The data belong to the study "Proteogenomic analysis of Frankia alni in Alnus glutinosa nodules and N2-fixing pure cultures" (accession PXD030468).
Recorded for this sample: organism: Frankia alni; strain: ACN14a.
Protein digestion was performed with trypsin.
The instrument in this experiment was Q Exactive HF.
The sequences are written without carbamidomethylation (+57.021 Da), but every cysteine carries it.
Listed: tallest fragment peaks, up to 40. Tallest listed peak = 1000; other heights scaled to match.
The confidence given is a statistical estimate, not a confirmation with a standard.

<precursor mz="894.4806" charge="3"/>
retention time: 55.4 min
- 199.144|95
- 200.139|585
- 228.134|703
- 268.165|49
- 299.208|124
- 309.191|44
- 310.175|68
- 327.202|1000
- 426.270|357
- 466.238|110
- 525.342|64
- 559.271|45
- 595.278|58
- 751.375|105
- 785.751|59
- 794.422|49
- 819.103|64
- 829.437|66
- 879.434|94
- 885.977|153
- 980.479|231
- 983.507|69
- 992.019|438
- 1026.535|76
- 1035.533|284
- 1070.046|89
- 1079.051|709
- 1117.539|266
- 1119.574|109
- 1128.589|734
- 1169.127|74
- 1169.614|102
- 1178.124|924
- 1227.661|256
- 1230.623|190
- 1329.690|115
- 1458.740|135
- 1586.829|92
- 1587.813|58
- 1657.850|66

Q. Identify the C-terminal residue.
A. R = arginine.

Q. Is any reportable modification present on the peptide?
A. No, none to report.

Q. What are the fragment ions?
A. internal-VV at 199.144, a2 at 200.139, b2 at 228.134, a3 at 299.208, b3-18 at 309.191, b3-17 at 310.175, b3 at 327.202, b4 at 426.270, y4 at 466.238, b5 at 525.342, y10^2 at 559.271, y5 at 595.278, y7 at 751.375, y22^3 at 785.751, y15^2 at 829.437, y8 at 879.434, y16^2 at 885.977, y9 at 980.479, y18-17^2 at 983.507, y18^2 at 992.019, y19-18^2 at 1026.535, y19^2 at 1035.533, y20-18^2 at 1070.046, y20^2 at 1079.051, y10 at 1117.539, y21-18^2 at 1119.574, y21^2 at 1128.589, y22-18^2 at 1169.127, y22-17^2 at 1169.614, y22^2 at 1178.124, y23^2 at 1227.661, y11 at 1230.623, y12 at 1329.690, y13 at 1458.740, y14 at 1586.829, y15 at 1657.850

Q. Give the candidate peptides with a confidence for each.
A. NLVVVSSPDLAKEVLHTQGVEFGSR - firm